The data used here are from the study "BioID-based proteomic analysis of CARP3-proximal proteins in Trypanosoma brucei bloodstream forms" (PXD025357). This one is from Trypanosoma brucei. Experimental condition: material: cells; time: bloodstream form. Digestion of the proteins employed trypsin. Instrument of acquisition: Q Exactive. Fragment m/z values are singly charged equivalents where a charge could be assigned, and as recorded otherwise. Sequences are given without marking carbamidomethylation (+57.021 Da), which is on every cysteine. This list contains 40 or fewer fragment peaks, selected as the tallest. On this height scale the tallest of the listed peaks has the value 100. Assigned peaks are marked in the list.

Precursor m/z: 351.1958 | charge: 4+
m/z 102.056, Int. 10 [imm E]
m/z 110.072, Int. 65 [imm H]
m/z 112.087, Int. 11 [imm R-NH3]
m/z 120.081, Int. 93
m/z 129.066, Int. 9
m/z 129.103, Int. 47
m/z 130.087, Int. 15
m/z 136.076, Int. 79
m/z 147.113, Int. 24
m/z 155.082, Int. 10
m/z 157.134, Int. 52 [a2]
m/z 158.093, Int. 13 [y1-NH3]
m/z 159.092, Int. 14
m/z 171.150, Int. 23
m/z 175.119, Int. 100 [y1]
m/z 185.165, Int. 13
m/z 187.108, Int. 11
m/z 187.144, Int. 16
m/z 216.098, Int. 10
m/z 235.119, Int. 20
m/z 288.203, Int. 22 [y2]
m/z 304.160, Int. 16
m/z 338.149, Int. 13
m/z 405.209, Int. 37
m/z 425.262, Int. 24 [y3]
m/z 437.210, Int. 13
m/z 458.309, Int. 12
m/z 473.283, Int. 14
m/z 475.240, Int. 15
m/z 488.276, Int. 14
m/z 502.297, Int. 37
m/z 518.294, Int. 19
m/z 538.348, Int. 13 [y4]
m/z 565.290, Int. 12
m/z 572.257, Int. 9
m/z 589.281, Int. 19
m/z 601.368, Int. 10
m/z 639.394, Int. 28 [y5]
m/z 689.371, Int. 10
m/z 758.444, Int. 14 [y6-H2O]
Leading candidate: AITNEPHTIHIR
Assignment confidence: 90%
Other possibilities: none found
Chemical formula: C61H100N20O18 | Precursor error: +1.2 ppm | Explained intensity: 36% | Bonds covered: 5 of 11 | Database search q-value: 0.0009 | Protein match: Poly(A) export protein, putative (Tb09.160.2360, Q38FF7) | Protein positions: 328-339 | Neutral mass: 1400.754 Da | Stretches of unproven order: A1-H7